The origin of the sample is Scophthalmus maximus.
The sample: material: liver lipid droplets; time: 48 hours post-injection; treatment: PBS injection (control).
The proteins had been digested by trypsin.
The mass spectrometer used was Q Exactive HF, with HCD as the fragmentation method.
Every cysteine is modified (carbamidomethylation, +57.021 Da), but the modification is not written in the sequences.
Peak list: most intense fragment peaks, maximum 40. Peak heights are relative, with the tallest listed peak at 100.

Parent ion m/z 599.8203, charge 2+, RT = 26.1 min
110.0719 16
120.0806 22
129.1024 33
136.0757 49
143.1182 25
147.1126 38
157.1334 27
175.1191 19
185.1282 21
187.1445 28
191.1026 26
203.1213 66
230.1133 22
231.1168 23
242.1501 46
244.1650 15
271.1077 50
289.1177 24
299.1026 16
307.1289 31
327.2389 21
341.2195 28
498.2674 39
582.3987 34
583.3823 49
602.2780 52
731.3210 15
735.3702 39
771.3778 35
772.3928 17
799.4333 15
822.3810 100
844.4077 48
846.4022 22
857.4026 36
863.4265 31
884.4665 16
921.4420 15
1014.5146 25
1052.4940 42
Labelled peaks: y1 = 147.1126 | y5 = 602.2780 | y6 = 731.3210 | y7 = 844.4077 | y9 = 1014.5146 | b2 = 185.1282 | b3 = 242.1501 | y1-H2O = 129.1024 | a2 = 157.1334
Call: LAGILEPNDEK [firm]
PTMs: none; Elemental formula: C52H87N13O19; Calculated monoisotopic mass: 1197.6241 Da; Error: +1.6 ppm; Share of listed intensity explained: 24%; Bonds covered: 6 of 10; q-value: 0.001; Order not fixed by the main ion series: L1-A2, P7-E10